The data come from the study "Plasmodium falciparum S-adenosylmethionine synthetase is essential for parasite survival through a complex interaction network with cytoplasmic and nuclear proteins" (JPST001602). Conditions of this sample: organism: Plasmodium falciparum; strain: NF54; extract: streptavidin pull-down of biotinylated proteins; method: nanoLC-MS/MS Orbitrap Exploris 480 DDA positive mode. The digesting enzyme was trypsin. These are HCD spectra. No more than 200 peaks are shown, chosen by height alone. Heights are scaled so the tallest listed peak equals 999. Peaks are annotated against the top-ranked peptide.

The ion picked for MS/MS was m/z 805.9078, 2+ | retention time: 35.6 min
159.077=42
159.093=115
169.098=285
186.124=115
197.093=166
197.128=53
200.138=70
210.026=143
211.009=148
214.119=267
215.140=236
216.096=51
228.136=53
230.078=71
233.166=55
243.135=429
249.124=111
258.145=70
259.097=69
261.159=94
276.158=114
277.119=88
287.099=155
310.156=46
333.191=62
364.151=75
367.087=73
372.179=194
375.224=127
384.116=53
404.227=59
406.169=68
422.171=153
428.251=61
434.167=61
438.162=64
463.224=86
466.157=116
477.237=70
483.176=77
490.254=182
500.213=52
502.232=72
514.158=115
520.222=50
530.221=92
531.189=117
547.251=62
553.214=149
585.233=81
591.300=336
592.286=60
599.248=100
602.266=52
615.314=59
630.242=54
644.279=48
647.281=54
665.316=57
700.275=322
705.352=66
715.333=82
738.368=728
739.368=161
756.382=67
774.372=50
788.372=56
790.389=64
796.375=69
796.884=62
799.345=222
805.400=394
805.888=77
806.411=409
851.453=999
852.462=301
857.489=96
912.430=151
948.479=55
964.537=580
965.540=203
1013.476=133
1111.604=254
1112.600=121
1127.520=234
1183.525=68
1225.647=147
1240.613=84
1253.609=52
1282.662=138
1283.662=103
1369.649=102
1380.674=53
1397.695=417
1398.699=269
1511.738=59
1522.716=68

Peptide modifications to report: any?
Yes, it is modified: deamidation on N3.

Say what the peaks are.
m/z 276.158: y2
m/z 375.224: y3
m/z 490.254: y4
m/z 591.300: y5
m/z 738.368: y6
m/z 851.453: y7
m/z 964.537: y8
m/z 1111.604: y9
m/z 1225.647: y10
m/z 1282.662: y11
m/z 1397.695: y12
m/z 1511.738: y13
m/z 756.382: y13^2
m/z 214.119: b2
m/z 500.213: b5
m/z 647.281: b6
m/z 258.145: y2-H2O
m/z 1380.674: y12-NH3
m/z 197.093: b2-NH3
m/z 186.124: a2
m/z 230.078: int(NN[Deamidated])
m/z 233.166: int(FI-CO)
m/z 249.124: int(FT)
m/z 261.159: int(FI)
m/z 287.099: int(NN[Deamidated]G)
m/z 364.151: int(FTD)
m/z 434.167: int(N[Deamidated]GNF)
m/z 477.237: int(IFTD)
m/z 739.368: y6 isotope
m/z 852.462: y7 isotope
m/z 965.540: y8 isotope
m/z 1112.600: y9 isotope
m/z 1283.662: y11 isotope
m/z 1398.699: y12 isotope

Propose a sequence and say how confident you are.
VNN[Deamidated]GNFIIFTDVEK (prob. 99%)